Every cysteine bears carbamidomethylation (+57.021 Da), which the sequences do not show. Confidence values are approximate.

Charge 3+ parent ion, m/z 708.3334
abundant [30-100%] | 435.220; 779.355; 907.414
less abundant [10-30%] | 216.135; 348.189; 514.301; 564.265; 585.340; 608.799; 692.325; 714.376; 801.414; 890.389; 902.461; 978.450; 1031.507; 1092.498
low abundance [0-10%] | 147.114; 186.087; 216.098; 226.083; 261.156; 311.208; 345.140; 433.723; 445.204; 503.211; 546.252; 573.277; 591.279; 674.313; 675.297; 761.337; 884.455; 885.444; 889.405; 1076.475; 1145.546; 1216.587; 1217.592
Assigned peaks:
  147.114 y_1
  261.156 y_2
  348.189 y_3
  435.220 y_4
  564.265 y_5
  692.325 y_6
  779.355 y_7
  907.414 y_8
  978.450 y_9
  1092.498 y_10
  216.135 b_2
  514.301 b_5
  585.340 b_6
  714.376 b_7
  801.414 b_8
  1031.507 b_10
  1145.546 b_11
  573.277 b_11^2
  1216.587 b_12
  608.799 b_12^2
  546.252 y_5-H2O
  674.313 y_6-H2O
  675.297 y_6-NH3
  761.337 y_7-H2O
  889.405 y_8-H2O
  890.389 y_8-NH3
  445.204 y_8-H2O^2
  311.208 b_3-H2O
  186.087 internal NA
  216.098 internal QS
  345.140 internal SE[Methyl]N
  1217.592 b_12 13C
Best hit: SKLNAAESSE[Methyl]NAQSQESSNK
ID confidence: 40%

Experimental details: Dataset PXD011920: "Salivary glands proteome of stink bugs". Sample conditions: material: salivary glands (mature females); extract: soluble protein, trypsin digest. The sample was digested using trypsin. Spectra from Q Exactive Plus.